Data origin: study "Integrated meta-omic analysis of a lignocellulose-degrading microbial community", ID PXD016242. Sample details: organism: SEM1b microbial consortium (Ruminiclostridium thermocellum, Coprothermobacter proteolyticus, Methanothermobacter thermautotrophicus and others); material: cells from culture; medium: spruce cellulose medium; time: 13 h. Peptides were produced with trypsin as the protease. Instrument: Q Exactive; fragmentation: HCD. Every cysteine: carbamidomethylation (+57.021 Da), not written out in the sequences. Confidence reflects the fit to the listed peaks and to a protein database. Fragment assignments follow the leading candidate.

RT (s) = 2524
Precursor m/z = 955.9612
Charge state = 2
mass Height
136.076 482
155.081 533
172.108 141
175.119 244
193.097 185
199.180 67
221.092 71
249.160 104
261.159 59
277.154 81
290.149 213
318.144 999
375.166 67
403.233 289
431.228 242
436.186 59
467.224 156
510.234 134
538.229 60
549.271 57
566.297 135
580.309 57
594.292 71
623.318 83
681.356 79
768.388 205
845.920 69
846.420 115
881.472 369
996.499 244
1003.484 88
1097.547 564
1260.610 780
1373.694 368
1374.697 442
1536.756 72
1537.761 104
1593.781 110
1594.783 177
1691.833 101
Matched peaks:
- immonium Y, 136.076
- PG internal, 155.081
- y1, 175.119
- a2, 193.097
- b2, 221.092
- YL-CO internal, 249.160
- YL internal, 277.154
- a3, 290.149
- b3, 318.144
- b4, 375.166
- PGYL internal, 431.228
- y3, 467.224
- a5, 510.234
- b5, 538.229
- y4, 580.309
- PGYLY internal, 594.292
- y5, 681.356
- y6, 768.388
- y14^2, 845.920
- y14^2 13C, 846.420
- y7, 881.472
- y8, 996.499
- y9, 1097.547
- y10, 1260.610
- y11, 1373.694
- y11 13C, 1374.697
- y12, 1536.756
- y12 13C, 1537.761
- y13, 1593.781
- y13 13C, 1594.783
Rank 1: GYPGYLYTDLSTIYER
Match probability: 99%
Modifications: none | Molecular formula: C89H127N19O28 | Mass error: -1.0 ppm | Intensity explained: 87% | Backbone bonds with an ion: 13 of 15 | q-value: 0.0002 | Taxon: Tepidanaerobacter acetatoxydans | Stretches of unproven order: G1-Y2, Y14-E15